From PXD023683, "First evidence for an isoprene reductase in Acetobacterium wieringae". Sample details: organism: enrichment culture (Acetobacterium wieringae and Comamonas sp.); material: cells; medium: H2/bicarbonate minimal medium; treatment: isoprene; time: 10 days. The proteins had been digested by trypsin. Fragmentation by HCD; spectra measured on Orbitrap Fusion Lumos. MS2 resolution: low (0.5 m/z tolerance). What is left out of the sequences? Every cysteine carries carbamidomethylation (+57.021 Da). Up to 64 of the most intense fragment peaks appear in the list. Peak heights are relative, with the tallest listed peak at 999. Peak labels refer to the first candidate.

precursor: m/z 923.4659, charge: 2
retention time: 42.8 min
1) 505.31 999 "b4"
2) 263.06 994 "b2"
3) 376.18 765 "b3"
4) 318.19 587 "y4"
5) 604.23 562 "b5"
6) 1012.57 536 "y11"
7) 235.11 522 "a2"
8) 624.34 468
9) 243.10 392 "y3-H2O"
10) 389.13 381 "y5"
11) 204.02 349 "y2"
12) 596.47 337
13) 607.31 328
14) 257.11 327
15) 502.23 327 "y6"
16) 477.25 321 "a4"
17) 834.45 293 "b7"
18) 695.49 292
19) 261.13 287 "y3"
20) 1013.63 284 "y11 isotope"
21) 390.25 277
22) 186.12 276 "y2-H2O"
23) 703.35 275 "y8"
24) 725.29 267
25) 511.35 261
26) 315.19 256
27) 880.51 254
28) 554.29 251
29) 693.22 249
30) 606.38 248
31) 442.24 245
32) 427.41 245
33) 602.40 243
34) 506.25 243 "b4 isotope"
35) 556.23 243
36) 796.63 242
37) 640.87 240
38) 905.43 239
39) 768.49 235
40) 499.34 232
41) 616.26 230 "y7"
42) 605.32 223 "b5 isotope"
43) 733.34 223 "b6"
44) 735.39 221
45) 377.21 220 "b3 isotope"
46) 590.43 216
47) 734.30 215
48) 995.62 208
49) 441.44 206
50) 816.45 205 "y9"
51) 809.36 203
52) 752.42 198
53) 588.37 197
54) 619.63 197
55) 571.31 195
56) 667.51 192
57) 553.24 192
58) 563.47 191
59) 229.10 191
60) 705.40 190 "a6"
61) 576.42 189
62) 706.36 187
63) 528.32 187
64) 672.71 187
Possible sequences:
1) DFIEVETPVLSNLAGGAN, 0.99
Mods: none; Molecular formula: C81H128N20O29; Mass error: +0.9 ppm; Share of listed intensity explained: 50%; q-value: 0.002; Measured neutral mass: 1844.917 Da; Specificity: one end was not made by the enzyme